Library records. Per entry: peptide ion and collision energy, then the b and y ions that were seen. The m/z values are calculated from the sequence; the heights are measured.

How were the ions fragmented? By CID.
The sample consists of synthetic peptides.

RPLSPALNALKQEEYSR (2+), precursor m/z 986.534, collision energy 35
mass 425.2143; relInt 62; ann y3,
mass 454.2773; relInt 23; ann b4,
mass 554.2569; relInt 92; ann y4,
mass 622.3671; relInt 23; ann b6,
mass 645.3881; relInt 8; ann b12++,
mass 683.2995; relInt 23; ann y5,
mass 709.9094; relInt 15; ann b13++,
mass 735.4512; relInt 23; ann b7,
mass 759.8992; relInt 31; ann y13++,
mass 774.4307; relInt 23; ann b14++,
mass 803.4152; relInt 15; ann y14++,
mass 811.3581; relInt 31; ann y6,
mass 849.4941; relInt 31; ann b8,
mass 855.9623; relInt 15; ann b15++,
mass 859.9572; relInt 15; ann y15++,
mass 899.4783; relInt 54; ann b16++,
mass 908.4836; relInt 92; ann y16++,
mass 920.5312; relInt 54; ann b9,
mass 939.4531; relInt 54; ann y7,
mass 1033.6152; relInt 85; ann b10,
mass 1052.5371; relInt 31; ann y8,
mass 1123.5742; relInt 38; ann y9,
mass 1161.7102; relInt 62; ann b11,
mass 1237.6172; relInt 38; ann y10,
mass 1289.7688; relInt 31; ann b12,
mass 1350.7012; relInt 23; ann y11,
mass 1418.8114; relInt 92; ann b13,
mass 1421.7383; relInt 15; ann y12,
mass 1518.7911; relInt 77; ann y13,
mass 1547.8540; relInt 85; ann b14,
mass 1605.8231; relInt 46; ann y14,
mass 1718.9072; relInt 46; ann y15,
mass 1797.9493; relInt 23; ann b16,
mass 1815.9600; relInt 100; ann y16

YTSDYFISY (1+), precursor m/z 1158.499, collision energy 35
mass 467.1772; relInt 14; ann b4,
mass 529.2657; relInt 4; ann y4,
mass 630.2406; relInt 10; ann b5,
mass 692.3290; relInt 5; ann y5,
mass 777.3090; relInt 36; ann b6,
mass 890.3931; relInt 100; ann b7,
mass 894.3880; relInt 3; ann y7,
mass 977.4251; relInt 43; ann b8

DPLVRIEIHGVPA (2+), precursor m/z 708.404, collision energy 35
mass 480.2565; relInt 3; ann y5,
mass 537.3087; relInt 6; ann b9++,
mass 545.8220; relInt 1; ann y10++,
mass 565.8195; relInt 34; ann b10++,
mass 581.3406; relInt 2; ann b5,
mass 593.3406; relInt 6; ann y6,
mass 602.3641; relInt 11; ann y11++,
mass 615.3537; relInt 100; ann b11++,
mass 650.8904; relInt 51; ann y12++,
mass 663.8801; relInt 17; ann b12++,
mass 694.4246; relInt 4; ann b6,
mass 823.4672; relInt 6; ann b7,
mass 835.4672; relInt 1; ann y8,
mass 936.5513; relInt 7; ann b8,
mass 1073.6102; relInt 4; ann b9,
mass 1130.6317; relInt 1; ann b10,
mass 1229.7001; relInt 22; ann b11

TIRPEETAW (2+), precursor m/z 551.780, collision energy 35
mass 205.0972; relInt 34; ann y1,
mass 215.1390; relInt 2; ann b2,
mass 276.1343; relInt 8; ann y2,
mass 371.2401; relInt 13; ann b3,
mass 377.1819; relInt 4; ann y3,
mass 414.2165; relInt 1; ann b7++,
mass 449.7351; relInt 15; ann b8++,
mass 506.2245; relInt 1; ann y4,
mass 597.3355; relInt 2; ann b5,
mass 726.3781; relInt 8; ann b6,
mass 732.3199; relInt 12; ann y6,
mass 827.4258; relInt 12; ann b7,
mass 888.4210; relInt 8; ann y7,
mass 898.4629; relInt 100; ann b8

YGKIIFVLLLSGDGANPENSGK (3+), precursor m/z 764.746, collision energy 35
mass 291.1663; relInt 6; ann y3,
mass 349.1870; relInt 2; ann b3,
mass 373.1774; relInt 3; ann y7++,
mass 405.2092; relInt 6; ann y4,
mass 411.2496; relInt 2; ann b7++,
mass 462.2711; relInt 2; ann b4,
mass 467.7917; relInt 4; ann b8++,
mass 494.7202; relInt 1; ann y10++,
mass 523.2309; relInt 5; ann y11++,
mass 524.3337; relInt 16; ann b9++,
mass 534.2518; relInt 3; ann y5,
mass 566.7469; relInt 13; ann y12++,
mass 575.3552; relInt 8; ann b5,
mass 580.8757; relInt 14; ann b10++,
mass 623.2889; relInt 7; ann y13++,
mass 624.3917; relInt 19; ann b11++,
mass 631.3046; relInt 77; ann y6,
mass 652.9025; relInt 8; ann b12++,
mass 679.8309; relInt 8; ann y14++,
mass 710.4160; relInt 33; ann b13++,
mass 722.4236; relInt 11; ann b6,
mass 736.3730; relInt 18; ann y15++,
mass 738.9267; relInt 10; ann b14++,
mass 745.3475; relInt 50; ann y7,
mass 785.9072; relInt 3; ann y16++,
mass 816.3846; relInt 13; ann y8,
mass 821.4920; relInt 18; ann b7,
mass 831.4667; relInt 100; ann b16++,
mass 859.4414; relInt 5; ann y17++,
mass 873.4061; relInt 24; ann y9,
mass 879.9931; relInt 4; ann b17++,
mass 915.9835; relInt 7; ann y18++,
mass 934.5760; relInt 15; ann b8,
mass 944.5144; relInt 15; ann b18++,
mass 972.5255; relInt 4; ann y19++,
mass 988.4330; relInt 18; ann y10,
mass 1001.5358; relInt 23; ann b19++,
mass 1036.5730; relInt 5; ann y20++,
mass 1045.0519; relInt 1; ann b20++,
mass 1045.4545; relInt 43; ann y11,
mass 1047.6602; relInt 19; ann b9,
mass 1065.0837; relInt 3; ann y21++,
mass 1073.5626; relInt 14; ann b21++,
mass 1132.4866; relInt 21; ann y12,
mass 1160.7441; relInt 5; ann b10,
mass 1245.5706; relInt 5; ann y13,
mass 1247.7762; relInt 3; ann b11

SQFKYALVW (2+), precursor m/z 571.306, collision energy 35
mass 205.0972; relInt 32; ann y1,
mass 216.0979; relInt 7; ann b2,
mass 304.1656; relInt 17; ann y2,
mass 363.1663; relInt 3; ann b3,
mass 417.2496; relInt 2; ann y3,
mass 419.7265; relInt 3; ann b7++,
mass 469.2607; relInt 14; ann b8++,
mass 491.2613; relInt 3; ann b4,
mass 651.3501; relInt 2; ann y5,
mass 654.3246; relInt 1; ann b5,
mass 725.3617; relInt 5; ann b6,
mass 779.4450; relInt 4; ann y6,
mass 838.4457; relInt 31; ann b7,
mass 926.5134; relInt 21; ann y7,
mass 937.5142; relInt 100; ann b8

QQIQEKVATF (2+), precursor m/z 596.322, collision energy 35
mass 257.1244; relInt 12; ann b2,
mass 267.1339; relInt 100; ann y2,
mass 338.1711; relInt 18; ann y3,
mass 370.2085; relInt 24; ann b3,
mass 411.7214; relInt 6; ann y7++,
mass 437.2395; relInt 9; ann y4,
mass 463.2587; relInt 9; ann b8++,
mass 468.2635; relInt 29; ann y8++,
mass 498.2671; relInt 12; ann b4,
mass 513.7825; relInt 53; ann b9++,
mass 532.2928; relInt 3; ann y9++,
mass 565.3344; relInt 79; ann y5,
mass 627.3097; relInt 24; ann b5,
mass 694.3770; relInt 71; ann y6,
mass 755.4046; relInt 6; ann b6,
mass 822.4356; relInt 59; ann y7,
mass 854.4730; relInt 18; ann b7,
mass 925.5101; relInt 47; ann b8,
mass 935.5197; relInt 41; ann y8,
mass 1026.5579; relInt 3; ann b9

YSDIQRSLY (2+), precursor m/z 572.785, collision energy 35
mass 182.0812; relInt 35; ann y1,
mass 251.1026; relInt 24; ann b2,
mass 295.1652; relInt 17; ann y2,
mass 366.1296; relInt 40; ann b3,
mass 382.1973; relInt 13; ann y3,
mass 390.2242; relInt 2; ann y6++,
mass 425.7063; relInt 21; ann b7++,
mass 447.7376; relInt 2; ann y7++,
mass 479.2137; relInt 25; ann b4,
mass 482.2484; relInt 95; ann b8++,
mass 491.2536; relInt 6; ann y8++,
mass 538.2984; relInt 56; ann y4,
mass 607.2722; relInt 14; ann b5,
mass 666.3569; relInt 97; ann y5,
mass 763.3734; relInt 33; ann b6,
mass 779.4410; relInt 30; ann y6,
mass 850.4053; relInt 44; ann b7,
mass 894.4680; relInt 78; ann y7,
mass 963.4894; relInt 100; ann b8,
mass 981.5000; relInt 17; ann y8

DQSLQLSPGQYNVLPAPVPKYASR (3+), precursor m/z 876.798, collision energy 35
mass 312.6768; relInt 4; ann y5++,
mass 331.1248; relInt 2; ann b3,
mass 444.2089; relInt 2; ann b4,
mass 459.2638; relInt 2; ann y8++,
mass 494.7823; relInt 1; ann y9++,
mass 543.3087; relInt 5; ann y10++,
mass 572.2675; relInt 4; ann b5,
mass 599.8508; relInt 3; ann y11++,
mass 685.3515; relInt 11; ann b6,
mass 706.4064; relInt 2; ann y13++,
mass 721.3992; relInt 3; ann y6,
mass 772.3835; relInt 13; ann b7,
mass 787.9381; relInt 4; ann y14++,
mass 917.5203; relInt 2; ann y8,
mass 929.0045; relInt 100; ann y17++,
mass 972.5205; relInt 95; ann y18++,
mass 1029.0625; relInt 47; ann y19++,
mass 1085.6102; relInt 13; ann y10,
mass 1093.0918; relInt 49; ann y20++,
mass 1149.6339; relInt 10; ann y21++,
mass 1184.1208; relInt 2; ann b22++,
mass 1193.1499; relInt 18; ann y22++,
mass 1543.7751; relInt 2; ann b14

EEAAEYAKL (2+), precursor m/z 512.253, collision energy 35
mass 259.0925; relInt 4; ann b2,
mass 260.1969; relInt 27; ann y2,
mass 312.1736; relInt 36; ann y5++,
mass 330.1296; relInt 1; ann b3,
mass 331.2340; relInt 27; ann y3,
mass 383.2107; relInt 61; ann y7++,
mass 401.1667; relInt 1; ann b4,
mass 446.7060; relInt 9; ann b8++,
mass 447.7320; relInt 3; ann y8++,
mass 494.2973; relInt 100; ann y4,
mass 530.2093; relInt 2; ann b5,
mass 623.3399; relInt 43; ann y5,
mass 693.2726; relInt 1; ann b6,
mass 694.3770; relInt 15; ann y6,
mass 764.3098; relInt 6; ann b7,
mass 765.4141; relInt 18; ann y7,
mass 892.4047; relInt 5; ann b8

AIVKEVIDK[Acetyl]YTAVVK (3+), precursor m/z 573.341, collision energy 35
mass 185.1284; relInt 8; ann b2,
mass 246.1812; relInt 8; ann y2,
mass 284.1969; relInt 4; ann b3,
mass 340.7025; relInt 5; ann y6++,
mass 345.2496; relInt 5; ann y3,
mass 377.2471; relInt 6; ann b7++,
mass 412.2918; relInt 1; ann b4,
mass 416.2867; relInt 14; ann y4,
mass 425.7553; relInt 12; ann y7++,
mass 434.7606; relInt 4; ann b8++,
mass 483.2687; relInt 61; ann y8++,
mass 517.3344; relInt 42; ann y5,
mass 519.8134; relInt 41; ann b9++,
mass 539.8108; relInt 15; ann y9++,
mass 541.3344; relInt 4; ann b5,
mass 601.3450; relInt 11; ann b10++,
mass 640.4028; relInt 29; ann b6,
mass 651.8688; relInt 10; ann b11++,
mass 653.8663; relInt 2; ann y11++,
mass 680.3978; relInt 60; ann y6,
mass 687.3874; relInt 8; ann b12++,
mass 717.9138; relInt 10; ann y12++,
mass 736.9216; relInt 28; ann b13++,
mass 753.4869; relInt 39; ann b7,
mass 767.4480; relInt 100; ann y13++,
mass 786.4558; relInt 53; ann b14++,
mass 823.9900; relInt 1; ann y14++,
mass 850.5033; relInt 8; ann y7,
mass 868.5139; relInt 9; ann b8,
mass 965.5302; relInt 16; ann y8,
mass 1038.6194; relInt 8; ann b9

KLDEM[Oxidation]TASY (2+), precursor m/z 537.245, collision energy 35
mass 182.0812; relInt 42; ann y1,
mass 242.1863; relInt 2; ann b2,
mass 269.1132; relInt 63; ann y2,
mass 340.1503; relInt 4; ann y3,
mass 357.2133; relInt 4; ann b3,
mass 403.1917; relInt 3; ann b7++,
mass 441.1980; relInt 8; ann y4,
mass 446.7077; relInt 18; ann b8++,
mass 486.2558; relInt 5; ann b4,
mass 588.2334; relInt 4; ann y5,
mass 633.2913; relInt 11; ann b5,
mass 717.2760; relInt 2; ann y6,
mass 734.3389; relInt 11; ann b6,
mass 805.3760; relInt 100; ann b7,
mass 832.3029; relInt 3; ann y7,
mass 892.4081; relInt 88; ann b8

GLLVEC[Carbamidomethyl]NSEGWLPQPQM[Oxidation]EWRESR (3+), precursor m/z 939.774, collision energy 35
mass 284.1969; relInt 2; ann b3,
mass 383.2653; relInt 1; ann b4,
mass 505.2296; relInt 1; ann y7++,
mass 512.3079; relInt 1; ann b5,
mass 617.7853; relInt 31; ann y9++,
mass 681.8146; relInt 1; ann y10++,
mass 730.3410; relInt 100; ann y11++,
mass 786.8830; relInt 44; ann y12++,
mass 873.4135; relInt 1; ann b8,
mass 879.9227; relInt 5; ann y13++,
mass 908.4334; relInt 7; ann y14++,
mass 972.9547; relInt 6; ann y15++,
mass 1002.4561; relInt 2; ann b9,
mass 1016.4707; relInt 7; ann y16++,
mass 1059.4775; relInt 1; ann b10,
mass 1073.4922; relInt 9; ann y17++,
mass 1153.5074; relInt 18; ann y18++,
mass 1218.0288; relInt 39; ann y19++,
mass 1245.5569; relInt 6; ann b11,
mass 1267.5630; relInt 16; ann y20++,
mass 1358.6409; relInt 13; ann b12,
mass 1583.7522; relInt 4; ann b14

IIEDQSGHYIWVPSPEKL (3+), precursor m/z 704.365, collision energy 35
mass 227.1754; relInt 4; ann b2,
mass 335.6921; relInt 3; ann y6++,
mass 356.2180; relInt 1; ann b3,
mass 471.2449; relInt 2; ann b4,
mass 486.2922; relInt 2; ann y4,
mass 522.2433; relInt 1; ann b9++,
mass 573.3243; relInt 2; ann y5,
mass 578.7853; relInt 2; ann b10++,
mass 599.3035; relInt 2; ann b5,
mass 616.3397; relInt 1; ann y10++,
mass 670.3770; relInt 22; ann y6,
mass 671.8250; relInt 12; ann b11++,
mass 686.3356; relInt 14; ann b6,
mass 721.3591; relInt 7; ann b12++,
mass 756.8959; relInt 3; ann y13++,
mass 769.4454; relInt 3; ann y7,
mass 813.4016; relInt 1; ann b14++,
mass 820.9252; relInt 4; ann y14++,
mass 878.4387; relInt 16; ann y15++,
mass 880.4159; relInt 1; ann b8,
mass 926.4492; relInt 3; ann b16++,
mass 942.9600; relInt 100; ann y16++,
mass 955.5247; relInt 4; ann y8,
mass 999.5020; relInt 7; ann y17++,
mass 1156.5634; relInt 1; ann b10,
mass 1441.7111; relInt 1; ann b12